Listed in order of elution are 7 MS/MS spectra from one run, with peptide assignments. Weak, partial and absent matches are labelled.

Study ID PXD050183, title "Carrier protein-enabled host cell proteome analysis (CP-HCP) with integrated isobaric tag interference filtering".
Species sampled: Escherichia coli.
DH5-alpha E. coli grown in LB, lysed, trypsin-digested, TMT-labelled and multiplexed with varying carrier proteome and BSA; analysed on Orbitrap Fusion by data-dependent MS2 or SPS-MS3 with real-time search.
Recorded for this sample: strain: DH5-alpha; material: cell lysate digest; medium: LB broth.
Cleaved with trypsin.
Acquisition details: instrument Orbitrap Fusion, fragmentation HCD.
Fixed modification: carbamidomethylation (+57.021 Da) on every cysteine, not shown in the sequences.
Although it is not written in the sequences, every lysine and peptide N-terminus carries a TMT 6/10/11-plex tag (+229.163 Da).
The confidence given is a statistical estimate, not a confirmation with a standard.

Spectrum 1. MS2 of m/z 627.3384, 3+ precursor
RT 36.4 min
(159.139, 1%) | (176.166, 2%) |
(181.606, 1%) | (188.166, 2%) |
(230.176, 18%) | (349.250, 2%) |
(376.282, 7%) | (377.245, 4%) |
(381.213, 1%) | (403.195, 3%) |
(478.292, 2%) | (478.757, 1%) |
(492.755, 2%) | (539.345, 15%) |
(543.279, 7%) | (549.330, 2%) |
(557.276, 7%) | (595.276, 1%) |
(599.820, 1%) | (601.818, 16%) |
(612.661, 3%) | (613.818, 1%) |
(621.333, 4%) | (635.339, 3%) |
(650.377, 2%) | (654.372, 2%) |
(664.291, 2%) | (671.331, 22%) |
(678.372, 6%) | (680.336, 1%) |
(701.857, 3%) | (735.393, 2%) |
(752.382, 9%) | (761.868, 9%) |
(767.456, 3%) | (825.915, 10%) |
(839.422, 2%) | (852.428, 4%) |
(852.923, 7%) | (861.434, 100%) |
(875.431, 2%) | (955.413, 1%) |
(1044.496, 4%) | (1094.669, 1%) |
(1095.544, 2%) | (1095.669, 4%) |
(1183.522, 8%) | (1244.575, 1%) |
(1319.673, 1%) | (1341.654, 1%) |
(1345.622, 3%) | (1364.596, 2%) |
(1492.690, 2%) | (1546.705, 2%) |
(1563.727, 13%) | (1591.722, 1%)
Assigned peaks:
376.28 y1
539.35 y2
654.37 y3
767.46 y4
601.82 y8(2+)
701.86 y10(2+)
752.38 y11(2+)
377.25 b1
478.29 b2
549.33 b3
678.37 b4
735.39 b5
1341.65 b10
1095.54 b8-H2O
349.25 a1
650.38 a4
621.33 precursor-H2O(3+)
Best hit: FTAEGVQEIDYK with a sodium ion in place of a proton (+21.982 Da); the site is not settled
Estimated probability: 90%
Alternative assignments: none

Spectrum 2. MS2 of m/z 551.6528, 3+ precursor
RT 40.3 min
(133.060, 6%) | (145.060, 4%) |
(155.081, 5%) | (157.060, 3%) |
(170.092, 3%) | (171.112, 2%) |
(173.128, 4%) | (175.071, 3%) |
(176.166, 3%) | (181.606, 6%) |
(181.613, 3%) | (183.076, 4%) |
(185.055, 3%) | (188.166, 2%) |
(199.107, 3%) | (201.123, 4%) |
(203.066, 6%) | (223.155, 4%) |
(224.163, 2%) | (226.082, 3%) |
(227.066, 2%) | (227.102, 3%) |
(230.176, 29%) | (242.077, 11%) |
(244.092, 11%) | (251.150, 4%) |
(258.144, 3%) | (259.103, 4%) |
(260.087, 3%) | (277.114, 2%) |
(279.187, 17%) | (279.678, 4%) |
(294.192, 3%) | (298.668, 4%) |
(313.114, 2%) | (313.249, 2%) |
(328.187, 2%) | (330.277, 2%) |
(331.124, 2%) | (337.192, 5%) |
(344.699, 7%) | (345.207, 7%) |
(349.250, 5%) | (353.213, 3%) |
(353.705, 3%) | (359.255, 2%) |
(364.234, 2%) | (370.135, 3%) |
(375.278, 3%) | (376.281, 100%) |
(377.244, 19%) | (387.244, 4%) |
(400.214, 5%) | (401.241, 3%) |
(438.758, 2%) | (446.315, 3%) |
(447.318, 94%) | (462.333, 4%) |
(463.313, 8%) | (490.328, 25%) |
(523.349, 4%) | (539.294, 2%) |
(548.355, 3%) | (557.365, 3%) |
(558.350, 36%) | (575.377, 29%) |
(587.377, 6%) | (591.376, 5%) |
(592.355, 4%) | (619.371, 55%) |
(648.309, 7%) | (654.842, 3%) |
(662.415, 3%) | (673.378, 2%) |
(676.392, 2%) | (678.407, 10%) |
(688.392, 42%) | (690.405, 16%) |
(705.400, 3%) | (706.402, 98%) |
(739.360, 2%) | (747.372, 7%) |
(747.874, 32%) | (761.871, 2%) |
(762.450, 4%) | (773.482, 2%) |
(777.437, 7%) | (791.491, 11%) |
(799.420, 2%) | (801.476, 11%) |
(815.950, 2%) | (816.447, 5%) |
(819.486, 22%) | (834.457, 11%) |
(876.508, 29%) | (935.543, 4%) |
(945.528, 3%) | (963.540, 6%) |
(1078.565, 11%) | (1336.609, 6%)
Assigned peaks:
376.28 y1
447.32 y2
224.16 y2(2+)
575.38 y3
690.41 y4
777.44 y5
834.46 y6
377.24 b1
490.33 b2
619.37 b3
706.40 b4
819.49 b5
876.51 b6
963.54 b7
1078.57 b8
359.26 y1-NH3
557.37 y3-H2O
558.35 y3-NH3
279.68 y3-NH3(2+)
673.38 y4-NH3
337.19 y4-NH3(2+)
816.45 y6-H2O
688.39 b4-H2O
801.48 b5-H2O
945.53 b7-H2O
349.25 a1
462.33 a2
591.38 a3
678.41 a4
791.49 a5
935.54 a7
145.06 GS internal
171.11 LG internal
Best hit: FLESLGSDQAK
Estimated probability: 99%
Alternative assignments: none
PTMs: only the fixed ones; Molecular formula: C68[13C]8H123N15[15N]2O23; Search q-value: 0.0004; Cleavage: one end was not made by the enzyme

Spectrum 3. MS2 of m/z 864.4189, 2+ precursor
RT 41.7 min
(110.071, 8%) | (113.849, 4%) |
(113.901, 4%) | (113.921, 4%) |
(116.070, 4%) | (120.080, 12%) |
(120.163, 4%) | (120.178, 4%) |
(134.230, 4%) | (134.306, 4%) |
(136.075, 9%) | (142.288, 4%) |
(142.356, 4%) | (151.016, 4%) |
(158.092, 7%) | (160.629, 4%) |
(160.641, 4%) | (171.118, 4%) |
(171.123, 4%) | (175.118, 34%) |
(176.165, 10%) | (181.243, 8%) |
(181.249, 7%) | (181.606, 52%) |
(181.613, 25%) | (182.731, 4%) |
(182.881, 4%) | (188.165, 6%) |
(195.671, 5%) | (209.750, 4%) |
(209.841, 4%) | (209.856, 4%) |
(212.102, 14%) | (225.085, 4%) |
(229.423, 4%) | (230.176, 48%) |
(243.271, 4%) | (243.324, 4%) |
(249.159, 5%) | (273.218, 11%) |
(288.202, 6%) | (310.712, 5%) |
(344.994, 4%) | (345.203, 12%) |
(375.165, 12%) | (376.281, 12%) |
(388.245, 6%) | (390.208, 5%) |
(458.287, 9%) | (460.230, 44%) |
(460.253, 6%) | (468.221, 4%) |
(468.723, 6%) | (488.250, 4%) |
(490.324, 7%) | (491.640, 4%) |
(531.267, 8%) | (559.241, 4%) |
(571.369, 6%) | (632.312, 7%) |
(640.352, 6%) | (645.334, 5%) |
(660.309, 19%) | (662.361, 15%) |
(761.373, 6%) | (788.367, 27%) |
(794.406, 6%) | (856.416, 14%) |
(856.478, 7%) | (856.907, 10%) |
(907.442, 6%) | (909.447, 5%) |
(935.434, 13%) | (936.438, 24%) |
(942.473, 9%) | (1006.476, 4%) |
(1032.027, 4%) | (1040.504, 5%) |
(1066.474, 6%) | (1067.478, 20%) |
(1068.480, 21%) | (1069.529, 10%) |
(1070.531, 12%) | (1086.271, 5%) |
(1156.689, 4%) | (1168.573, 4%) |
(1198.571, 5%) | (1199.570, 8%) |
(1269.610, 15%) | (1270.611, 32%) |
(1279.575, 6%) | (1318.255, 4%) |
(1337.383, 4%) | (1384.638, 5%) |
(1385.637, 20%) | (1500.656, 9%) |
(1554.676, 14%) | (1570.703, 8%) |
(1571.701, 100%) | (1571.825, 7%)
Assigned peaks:
175.12 y1
288.20 y2
662.36 y5
345.20 b1
460.23 b2
531.27 b3
660.31 b4
788.37 b5
935.43 b6
1066.47 b7
158.09 y1-NH3
645.33 y5-NH3
632.31 a4
907.44 a6
375.17 PNY internal
488.25 PNYL internal
120.08 immonium F
136.08 immonium Y
Best hit: DDAEQFMPNYLR
Estimated probability: 99%
Alternative assignments: none
PTMs: only the fixed ones; Molecular formula: C73[13C]4H115N18[15N]O24S; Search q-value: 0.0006; Cleavage: one end was not made by the enzyme

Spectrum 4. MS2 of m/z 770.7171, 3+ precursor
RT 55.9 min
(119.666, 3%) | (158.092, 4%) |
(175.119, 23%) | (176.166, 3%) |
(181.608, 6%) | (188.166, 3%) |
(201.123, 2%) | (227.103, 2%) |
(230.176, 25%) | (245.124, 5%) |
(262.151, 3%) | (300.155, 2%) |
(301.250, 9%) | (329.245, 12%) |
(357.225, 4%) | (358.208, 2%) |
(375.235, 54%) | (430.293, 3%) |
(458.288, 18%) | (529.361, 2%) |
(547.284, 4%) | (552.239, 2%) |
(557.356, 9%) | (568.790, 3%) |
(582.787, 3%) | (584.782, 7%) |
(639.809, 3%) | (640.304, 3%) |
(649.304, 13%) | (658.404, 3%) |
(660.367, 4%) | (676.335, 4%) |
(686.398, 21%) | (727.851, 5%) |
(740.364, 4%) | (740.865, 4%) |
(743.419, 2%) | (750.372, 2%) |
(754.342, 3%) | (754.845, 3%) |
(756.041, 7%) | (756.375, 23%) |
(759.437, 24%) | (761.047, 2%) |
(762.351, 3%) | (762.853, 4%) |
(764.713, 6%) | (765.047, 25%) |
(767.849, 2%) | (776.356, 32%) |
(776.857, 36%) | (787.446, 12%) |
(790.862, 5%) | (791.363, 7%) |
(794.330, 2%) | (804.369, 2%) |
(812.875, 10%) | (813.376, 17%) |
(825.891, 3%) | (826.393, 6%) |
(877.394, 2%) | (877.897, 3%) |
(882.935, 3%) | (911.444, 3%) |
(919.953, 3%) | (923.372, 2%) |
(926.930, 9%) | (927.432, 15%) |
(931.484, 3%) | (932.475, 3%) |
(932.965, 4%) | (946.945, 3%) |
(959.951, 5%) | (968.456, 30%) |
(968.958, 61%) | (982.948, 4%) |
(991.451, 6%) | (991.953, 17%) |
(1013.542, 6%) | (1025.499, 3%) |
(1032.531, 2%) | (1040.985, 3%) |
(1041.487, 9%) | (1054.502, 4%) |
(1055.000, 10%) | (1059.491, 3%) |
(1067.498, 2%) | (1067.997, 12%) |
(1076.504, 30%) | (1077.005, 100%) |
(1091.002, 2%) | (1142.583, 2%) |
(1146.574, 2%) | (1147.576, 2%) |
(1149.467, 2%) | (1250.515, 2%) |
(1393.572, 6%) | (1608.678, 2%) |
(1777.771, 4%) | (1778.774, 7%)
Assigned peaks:
175.12 y1
262.15 y2
375.24 y3
547.28 y5
660.37 y6
759.44 y7
931.48 y9
1032.53 y10
1146.57 y11
649.30 y12(2+)
762.35 y14(2+)
812.88 y15(2+)
877.39 y16(2+)
926.93 y17(2+)
991.45 y18(2+)
686.40 b4
787.45 b5
1013.54 b7
158.09 y1-NH3
245.12 y2-NH3
357.23 y3-H2O
358.21 y3-NH3
640.30 y12-H2O(2+)
804.37 y15-NH3(2+)
982.95 y18-NH3(2+)
764.71 precursor-H2O(3+)
762.85 y14(2+)+i
813.38 y15(2+)+i
877.90 y16(2+)+i
927.43 y17(2+)+i
1147.58 y11+i
Best hit: VEVETPEENTGDVIGDLSR with a sodium ion in place of a proton (+21.982 Da) (unlocalised)
Estimated probability: 90%
Alternative assignments: none

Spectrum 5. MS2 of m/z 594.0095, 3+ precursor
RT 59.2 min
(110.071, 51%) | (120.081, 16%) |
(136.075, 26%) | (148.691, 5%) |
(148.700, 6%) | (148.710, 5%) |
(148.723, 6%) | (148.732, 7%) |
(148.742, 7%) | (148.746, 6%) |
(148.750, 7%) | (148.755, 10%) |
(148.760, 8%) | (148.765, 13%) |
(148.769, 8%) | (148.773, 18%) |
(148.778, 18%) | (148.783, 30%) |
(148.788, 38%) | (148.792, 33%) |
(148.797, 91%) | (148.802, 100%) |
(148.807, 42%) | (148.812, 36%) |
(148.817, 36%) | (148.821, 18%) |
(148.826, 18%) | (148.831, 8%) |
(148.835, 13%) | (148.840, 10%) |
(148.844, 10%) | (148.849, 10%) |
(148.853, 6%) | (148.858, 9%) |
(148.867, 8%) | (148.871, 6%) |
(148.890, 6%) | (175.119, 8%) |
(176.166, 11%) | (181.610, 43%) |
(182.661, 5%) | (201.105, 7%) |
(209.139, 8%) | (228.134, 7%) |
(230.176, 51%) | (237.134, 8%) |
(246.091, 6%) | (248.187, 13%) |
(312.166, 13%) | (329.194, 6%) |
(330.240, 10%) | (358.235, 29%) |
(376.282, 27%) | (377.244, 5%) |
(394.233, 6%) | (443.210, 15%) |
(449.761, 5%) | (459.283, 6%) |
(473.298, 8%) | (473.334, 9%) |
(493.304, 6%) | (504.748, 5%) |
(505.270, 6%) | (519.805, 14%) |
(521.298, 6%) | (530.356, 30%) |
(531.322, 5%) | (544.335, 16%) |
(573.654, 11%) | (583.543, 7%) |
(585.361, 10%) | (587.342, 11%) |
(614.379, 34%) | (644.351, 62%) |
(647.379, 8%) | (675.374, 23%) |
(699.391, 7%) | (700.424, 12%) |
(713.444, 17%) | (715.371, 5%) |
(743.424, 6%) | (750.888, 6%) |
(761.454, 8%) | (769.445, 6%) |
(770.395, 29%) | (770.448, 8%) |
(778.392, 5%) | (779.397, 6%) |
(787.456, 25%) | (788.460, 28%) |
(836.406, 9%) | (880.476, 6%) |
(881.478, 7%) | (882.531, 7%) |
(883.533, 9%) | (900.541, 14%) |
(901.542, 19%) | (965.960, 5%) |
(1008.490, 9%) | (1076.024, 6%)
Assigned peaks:
175.12 y1
329.19 y3
644.35 y6
743.42 y7
880.48 y8
459.28 b3
587.34 b5
700.42 b6
787.46 b7
900.54 b8
312.17 y3-NH3
769.45 b7-H2O
882.53 b8-H2O
110.07 immonium H
120.08 immonium F
Best hit: ASAAGLSIHVPFAPGR
Estimated probability: 90%
Alternative assignments: none
PTMs: only the fixed ones; Molecular formula: C78[13C]4H131N22[15N]O21; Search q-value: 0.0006; Cleavage: one end was not made by the enzyme

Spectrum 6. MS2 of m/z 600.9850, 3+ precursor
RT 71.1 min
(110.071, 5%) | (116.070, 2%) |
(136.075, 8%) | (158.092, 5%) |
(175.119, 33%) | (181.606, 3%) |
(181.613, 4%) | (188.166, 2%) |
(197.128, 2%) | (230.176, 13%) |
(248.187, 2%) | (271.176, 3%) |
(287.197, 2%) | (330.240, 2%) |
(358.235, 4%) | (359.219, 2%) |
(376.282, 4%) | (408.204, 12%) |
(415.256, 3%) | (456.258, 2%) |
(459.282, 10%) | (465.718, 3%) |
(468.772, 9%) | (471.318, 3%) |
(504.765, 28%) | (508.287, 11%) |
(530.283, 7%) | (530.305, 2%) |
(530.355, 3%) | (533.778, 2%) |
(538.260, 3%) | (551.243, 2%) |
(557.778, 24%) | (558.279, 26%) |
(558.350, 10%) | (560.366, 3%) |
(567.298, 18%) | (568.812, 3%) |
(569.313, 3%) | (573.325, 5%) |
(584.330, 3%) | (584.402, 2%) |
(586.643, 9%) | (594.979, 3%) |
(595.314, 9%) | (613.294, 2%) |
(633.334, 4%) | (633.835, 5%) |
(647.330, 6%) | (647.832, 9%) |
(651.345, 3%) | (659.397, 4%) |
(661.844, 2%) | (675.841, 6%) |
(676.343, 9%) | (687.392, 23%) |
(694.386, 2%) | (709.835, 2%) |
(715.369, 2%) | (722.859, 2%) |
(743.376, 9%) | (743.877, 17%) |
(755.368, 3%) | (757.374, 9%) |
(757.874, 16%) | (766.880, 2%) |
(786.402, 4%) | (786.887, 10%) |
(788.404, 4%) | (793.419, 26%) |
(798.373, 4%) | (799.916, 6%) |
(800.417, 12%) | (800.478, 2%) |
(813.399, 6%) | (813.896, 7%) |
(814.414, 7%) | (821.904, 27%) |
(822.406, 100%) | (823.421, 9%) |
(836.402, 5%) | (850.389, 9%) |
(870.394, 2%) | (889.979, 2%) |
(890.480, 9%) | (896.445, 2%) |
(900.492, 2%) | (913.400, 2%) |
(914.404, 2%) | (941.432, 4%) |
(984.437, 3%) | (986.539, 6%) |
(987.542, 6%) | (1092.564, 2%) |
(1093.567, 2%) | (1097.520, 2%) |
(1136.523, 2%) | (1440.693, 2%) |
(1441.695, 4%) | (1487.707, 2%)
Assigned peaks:
175.12 y1
508.29 y4
793.42 y7
465.72 y8(2+)
557.78 y10(2+)
757.87 y14(2+)
287.20 b1
358.24 b2
459.28 b3
558.35 b4
687.39 b5
800.48 b6
158.09 y1-NH3
271.18 y2-NH3
913.40 y8-NH3
984.44 y9-NH3
1097.52 y10-NH3
613.29 y11-H2O(2+)
330.24 a2
530.36 a4
659.40 a5
594.98 precursor-H2O(3+)
595.31 precursor-NH3(3+)
136.08 immonium Y
558.28 y10(2+)+i
914.40 y8-NH3+i
Best hit: GATVELADGVEGYLR with a sodium ion in place of a proton (+21.982 Da); the site is not settled
Estimated probability: 90%
Alternative assignments: none

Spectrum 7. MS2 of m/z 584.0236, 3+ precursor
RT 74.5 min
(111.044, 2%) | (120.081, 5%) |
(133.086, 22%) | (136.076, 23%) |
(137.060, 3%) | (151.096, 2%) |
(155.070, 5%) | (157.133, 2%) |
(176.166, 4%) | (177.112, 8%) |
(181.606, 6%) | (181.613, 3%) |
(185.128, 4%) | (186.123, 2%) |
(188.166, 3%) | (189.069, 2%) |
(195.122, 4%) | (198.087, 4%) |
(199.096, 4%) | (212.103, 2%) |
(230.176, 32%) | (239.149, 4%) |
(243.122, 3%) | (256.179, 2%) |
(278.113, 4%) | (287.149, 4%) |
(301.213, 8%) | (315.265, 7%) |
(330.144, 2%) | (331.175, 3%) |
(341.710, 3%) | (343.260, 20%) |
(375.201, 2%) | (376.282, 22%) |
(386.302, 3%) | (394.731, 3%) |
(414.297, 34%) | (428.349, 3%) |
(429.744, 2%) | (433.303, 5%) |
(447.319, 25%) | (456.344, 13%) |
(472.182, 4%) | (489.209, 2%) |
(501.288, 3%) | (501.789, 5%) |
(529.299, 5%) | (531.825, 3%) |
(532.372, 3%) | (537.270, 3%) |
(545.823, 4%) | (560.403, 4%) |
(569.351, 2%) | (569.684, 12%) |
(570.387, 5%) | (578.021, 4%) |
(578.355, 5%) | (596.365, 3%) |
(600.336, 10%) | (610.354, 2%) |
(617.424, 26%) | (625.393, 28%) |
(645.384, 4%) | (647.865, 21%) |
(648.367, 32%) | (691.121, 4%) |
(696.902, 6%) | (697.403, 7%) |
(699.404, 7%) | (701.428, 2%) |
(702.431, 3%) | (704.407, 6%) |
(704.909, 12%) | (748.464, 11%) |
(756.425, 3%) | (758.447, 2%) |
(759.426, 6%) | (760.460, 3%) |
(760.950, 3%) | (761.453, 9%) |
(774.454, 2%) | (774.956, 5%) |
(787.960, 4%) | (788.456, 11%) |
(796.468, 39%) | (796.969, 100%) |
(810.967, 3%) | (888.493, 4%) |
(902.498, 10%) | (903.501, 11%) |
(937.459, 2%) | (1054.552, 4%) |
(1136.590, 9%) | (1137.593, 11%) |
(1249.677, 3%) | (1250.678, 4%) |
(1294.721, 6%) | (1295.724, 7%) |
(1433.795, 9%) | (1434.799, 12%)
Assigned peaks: -
Best hit: unknown